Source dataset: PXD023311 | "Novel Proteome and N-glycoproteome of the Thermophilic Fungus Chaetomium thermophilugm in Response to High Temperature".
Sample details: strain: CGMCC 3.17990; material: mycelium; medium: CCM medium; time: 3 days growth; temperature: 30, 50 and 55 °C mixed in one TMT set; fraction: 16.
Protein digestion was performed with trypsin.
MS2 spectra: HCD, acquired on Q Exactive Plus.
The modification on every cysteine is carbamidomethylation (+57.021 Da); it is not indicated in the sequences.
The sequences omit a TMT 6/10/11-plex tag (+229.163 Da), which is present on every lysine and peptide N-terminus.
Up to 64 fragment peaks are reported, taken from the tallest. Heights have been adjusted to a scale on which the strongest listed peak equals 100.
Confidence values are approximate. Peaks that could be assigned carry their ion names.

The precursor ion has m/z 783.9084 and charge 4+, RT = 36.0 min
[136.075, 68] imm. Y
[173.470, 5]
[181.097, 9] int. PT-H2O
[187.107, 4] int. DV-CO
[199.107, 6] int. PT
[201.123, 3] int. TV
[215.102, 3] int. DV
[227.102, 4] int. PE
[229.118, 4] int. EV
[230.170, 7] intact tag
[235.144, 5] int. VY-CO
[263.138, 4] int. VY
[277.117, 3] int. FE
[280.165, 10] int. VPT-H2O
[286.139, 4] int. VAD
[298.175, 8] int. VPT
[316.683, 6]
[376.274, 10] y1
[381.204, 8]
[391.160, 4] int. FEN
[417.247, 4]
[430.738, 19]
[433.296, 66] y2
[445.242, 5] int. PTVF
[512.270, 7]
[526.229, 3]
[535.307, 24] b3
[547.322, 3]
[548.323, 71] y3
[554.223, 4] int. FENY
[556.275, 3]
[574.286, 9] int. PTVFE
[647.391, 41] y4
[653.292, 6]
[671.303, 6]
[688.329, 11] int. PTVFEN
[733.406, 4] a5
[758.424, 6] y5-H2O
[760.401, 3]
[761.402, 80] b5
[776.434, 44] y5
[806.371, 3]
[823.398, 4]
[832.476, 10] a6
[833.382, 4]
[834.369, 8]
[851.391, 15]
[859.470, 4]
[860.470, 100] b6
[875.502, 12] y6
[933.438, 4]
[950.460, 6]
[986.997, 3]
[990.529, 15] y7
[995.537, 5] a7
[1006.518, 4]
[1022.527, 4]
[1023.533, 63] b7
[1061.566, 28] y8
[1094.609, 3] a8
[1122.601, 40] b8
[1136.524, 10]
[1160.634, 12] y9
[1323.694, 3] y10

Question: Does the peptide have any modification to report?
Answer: The answer is no.

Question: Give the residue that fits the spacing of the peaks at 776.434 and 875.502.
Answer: Between the peaks lies a gap of 99.068, matching valine (V), for which the residue mass is 99.068.

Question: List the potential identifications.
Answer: GTFPEVYVPTVFENYVADVEVDGK (near certain, 99%)

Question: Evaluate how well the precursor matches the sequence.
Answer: The m/z should be 783.9100 in theory, so the error is -2.0 ppm.

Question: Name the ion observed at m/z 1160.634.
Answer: The ion y9 gives the peak at m/z 1160.634; it corresponds to the last 9 residues (VADVEVDGK), charge 1+.

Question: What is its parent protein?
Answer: GTP-binding protein rho1-like protein (CTHT_0013650, G0S1H8, Chaetomium thermophilum), residues 29 to 52.